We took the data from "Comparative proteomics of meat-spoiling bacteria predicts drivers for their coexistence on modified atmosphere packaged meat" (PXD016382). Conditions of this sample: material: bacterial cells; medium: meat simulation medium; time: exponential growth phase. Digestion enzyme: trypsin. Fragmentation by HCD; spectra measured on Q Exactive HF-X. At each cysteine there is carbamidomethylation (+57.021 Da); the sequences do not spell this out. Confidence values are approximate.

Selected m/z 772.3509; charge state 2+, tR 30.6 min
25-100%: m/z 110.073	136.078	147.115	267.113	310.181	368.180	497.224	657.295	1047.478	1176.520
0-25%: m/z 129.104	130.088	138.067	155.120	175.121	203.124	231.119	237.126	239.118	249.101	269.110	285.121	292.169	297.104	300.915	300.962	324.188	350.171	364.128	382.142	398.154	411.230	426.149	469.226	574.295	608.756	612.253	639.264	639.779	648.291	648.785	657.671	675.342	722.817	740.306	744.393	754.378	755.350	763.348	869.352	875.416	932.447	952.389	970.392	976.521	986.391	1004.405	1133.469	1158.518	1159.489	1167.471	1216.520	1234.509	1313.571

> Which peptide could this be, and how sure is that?
1. VMHEN(deam)GAETYTYK, 0.99

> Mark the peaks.
- immonium H, 110.073
- y(1)-H2O, 129.104
- y(1)-NH3, 130.088
- immonium Y, 136.078
- y(1), 147.115
- a(2), 203.124
- b(2), 231.119
- internal HE-CO, 239.118
- internal HE-H2O, 249.101
- internal HE, 267.113
- internal MH, 269.110
- y(2)-H2O, 292.169
- y(2), 310.181
- b(3)-H2O, 350.171
- internal HEN(deam)-H2O, 364.128
- b(3), 368.180
- internal HEN(deam), 382.142
- internal MHE, 398.154
- y(3), 411.230
- a(4), 469.226
- b(4), 497.224
- y(4), 574.295
- b(11)-H2O²⁺, 608.756
- b(5), 612.253
- y(11)-H2O²⁺, 648.291
- y(11)-NH3²⁺, 648.785
- y(11)²⁺, 657.295
- y(5), 675.342
- y(12)²⁺, 722.817
- b(7), 740.306
- precursor-H2O²⁺, 763.348
- b(8), 869.352
- y(7), 875.416
- y(8), 932.447
- b(9)-H2O, 952.389
- b(9), 970.392
- y(9), 1047.478
- b(10), 1133.469
- y(10)-H2O, 1158.518
- y(10)-NH3, 1159.489
- y(10), 1176.520
- b(11)-H2O, 1216.520
- b(11), 1234.509
- y(11), 1313.571

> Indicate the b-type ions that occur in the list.
b2, b3, b4, b5, b7, b8, b9, b10 and b11.